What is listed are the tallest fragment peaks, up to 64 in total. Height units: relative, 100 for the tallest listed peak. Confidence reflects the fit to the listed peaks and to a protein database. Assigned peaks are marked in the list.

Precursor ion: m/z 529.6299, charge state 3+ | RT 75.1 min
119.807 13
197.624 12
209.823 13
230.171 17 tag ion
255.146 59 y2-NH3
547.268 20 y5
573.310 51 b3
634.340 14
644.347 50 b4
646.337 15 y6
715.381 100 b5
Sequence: [+229.1629]-DLDAAILVGSMPR
Certainty: highly likely
PTMs: a TMT 6/10/11-plex tag on the N-terminus
Monoisotopic mass: 1585.8701 Da
Error: -1.4 ppm
Intensity explained: 86%
Cleavages seen: 5 of 12
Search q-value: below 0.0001
Order taken from the database: D1-D3, G9-R13

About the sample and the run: The biological source of the sample is Danio rerio. Proteolysis: trypsin. The peptides were measured on Q Exactive.